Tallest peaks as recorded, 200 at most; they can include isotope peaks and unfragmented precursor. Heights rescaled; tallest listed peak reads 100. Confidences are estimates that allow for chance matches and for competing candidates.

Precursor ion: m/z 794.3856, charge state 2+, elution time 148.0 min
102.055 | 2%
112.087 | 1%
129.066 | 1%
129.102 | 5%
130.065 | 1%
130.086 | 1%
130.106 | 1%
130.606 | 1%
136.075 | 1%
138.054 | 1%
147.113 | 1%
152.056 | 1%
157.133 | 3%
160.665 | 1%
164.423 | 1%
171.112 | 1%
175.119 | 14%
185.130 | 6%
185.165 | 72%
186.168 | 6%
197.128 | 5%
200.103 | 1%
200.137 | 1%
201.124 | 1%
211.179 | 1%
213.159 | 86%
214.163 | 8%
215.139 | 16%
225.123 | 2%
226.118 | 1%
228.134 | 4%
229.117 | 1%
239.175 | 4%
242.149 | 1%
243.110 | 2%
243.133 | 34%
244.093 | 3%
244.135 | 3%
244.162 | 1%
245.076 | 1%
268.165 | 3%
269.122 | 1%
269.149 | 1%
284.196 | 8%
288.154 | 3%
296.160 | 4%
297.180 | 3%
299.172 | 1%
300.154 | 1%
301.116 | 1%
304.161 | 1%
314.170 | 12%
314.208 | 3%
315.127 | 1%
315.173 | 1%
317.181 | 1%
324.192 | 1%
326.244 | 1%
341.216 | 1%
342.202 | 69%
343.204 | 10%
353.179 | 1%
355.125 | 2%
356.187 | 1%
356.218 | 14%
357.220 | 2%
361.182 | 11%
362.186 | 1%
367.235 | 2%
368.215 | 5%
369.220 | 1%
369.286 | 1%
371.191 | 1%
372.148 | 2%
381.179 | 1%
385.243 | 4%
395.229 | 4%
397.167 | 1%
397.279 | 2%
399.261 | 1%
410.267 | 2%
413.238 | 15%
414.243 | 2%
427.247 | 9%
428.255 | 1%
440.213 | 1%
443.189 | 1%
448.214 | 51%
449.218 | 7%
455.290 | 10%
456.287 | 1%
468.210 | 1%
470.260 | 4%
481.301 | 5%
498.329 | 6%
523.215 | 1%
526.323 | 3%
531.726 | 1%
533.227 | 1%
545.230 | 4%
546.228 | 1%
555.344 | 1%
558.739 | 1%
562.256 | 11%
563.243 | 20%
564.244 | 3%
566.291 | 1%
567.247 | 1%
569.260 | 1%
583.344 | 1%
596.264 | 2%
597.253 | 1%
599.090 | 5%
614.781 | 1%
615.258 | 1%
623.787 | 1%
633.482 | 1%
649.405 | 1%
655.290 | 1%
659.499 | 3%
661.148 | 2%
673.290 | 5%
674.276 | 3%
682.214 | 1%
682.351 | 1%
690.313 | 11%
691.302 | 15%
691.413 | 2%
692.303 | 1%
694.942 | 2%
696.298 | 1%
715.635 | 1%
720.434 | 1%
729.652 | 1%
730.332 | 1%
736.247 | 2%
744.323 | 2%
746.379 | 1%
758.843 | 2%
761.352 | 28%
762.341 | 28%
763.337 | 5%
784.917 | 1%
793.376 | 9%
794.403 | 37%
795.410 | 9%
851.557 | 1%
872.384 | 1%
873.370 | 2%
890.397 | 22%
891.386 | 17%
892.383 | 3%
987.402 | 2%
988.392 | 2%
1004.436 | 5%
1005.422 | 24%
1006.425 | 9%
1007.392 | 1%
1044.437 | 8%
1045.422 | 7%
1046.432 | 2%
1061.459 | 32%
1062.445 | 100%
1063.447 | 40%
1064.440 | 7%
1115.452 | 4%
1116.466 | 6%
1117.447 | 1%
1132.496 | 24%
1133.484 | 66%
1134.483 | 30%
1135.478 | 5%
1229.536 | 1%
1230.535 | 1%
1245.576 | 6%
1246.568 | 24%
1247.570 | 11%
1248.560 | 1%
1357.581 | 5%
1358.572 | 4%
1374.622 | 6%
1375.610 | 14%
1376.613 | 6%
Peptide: VLELAGN[+0.9840]EAQNSGER
Match confidence: 60%
Alternatives: VLELAGNEAQN[+0.9840]SGER (30%); VLELAGNEAQ[+0.9840]NSGER (5%)
The site of the modification is ambiguous.
Protein: Histone H2A-Bbd type 2/3 (H2AB2, P0C5Z0)
Protein positions: 67-81
Precursor neutral mass: 1586.757 Da
Assigned peaks, assuming the first: [(102.055, "imm. E"), (112.087, "imm. R-NH3"), (129.066, "AG internal"), (157.133, "LA-CO internal"), (175.119, "y1"), (185.130, "LA internal"), (185.165, "a2"), (186.168, "a2+i"), (200.103, "AQ internal"), (213.159, "b2"), (214.163, "b2+i"), (215.139, "LE-CO internal"), (225.123, "LE-H2O internal"), (242.149, "LAG internal"), (243.110, "QN internal"), (243.133, "LE internal"), (244.093, "AGN[+0.9840] internal"), (244.135, "LE internal+i"), (245.076, "N[+0.9840]E internal"), (296.160, "ELA-H2O internal"), (304.161, "y2"), (314.170, "ELA internal"), (314.208, "a3"), (315.173, "ELA internal+i"), (324.192, "b3-H2O"), (342.202, "b3"), (343.204, "b3+i"), (356.218, "LEL internal"), (357.220, "LEL internal+i"), (361.182, "y3"), (362.186, "y3+i"), (371.191, "ELAG internal"), (381.179, "y7^2"), (443.189, "EAQN internal"), (448.214, "y4"), (449.218, "y4+i"), (455.290, "b4"), (498.329, "a5"), (523.215, "y10-NH3^2"), (526.323, "b5"), (531.726, "y10^2"), (545.230, "y5-NH3"), (562.256, "y5"), (567.247, "y11^2"), (583.344, "b6"), (614.781, "y12-H2O^2"), (623.787, "y12^2"), (673.290, "y6-NH3"), (690.313, "y6"), (744.323, "y7-NH3"), (761.352, "y7"), (872.384, "y8-H2O"), (873.370, "y8-NH3"), (890.397, "y8"), (988.392, "y9-NH3"), (1005.422, "y9"), (1006.425, "y9+i"), (1044.437, "y10-H2O"), (1045.422, "y10-NH3"), (1046.432, "y10-NH3+i"), (1062.445, "y10"), (1063.447, "y10+i"), (1133.484, "y11"), (1134.483, "y11+i"), (1135.478, "y11+2i"), (1229.536, "y12-NH3"), (1230.535, "y12-NH3+i"), (1246.568, "y12"), (1247.570, "y12+i"), (1375.610, "y13"), (1376.613, "y13+i")]

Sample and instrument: Biological source: Homo sapiens. Recorded for this sample: material: ejaculated spermatozoa. Proteins were digested with trypsin. For these spectra the fragmentation method was HCD.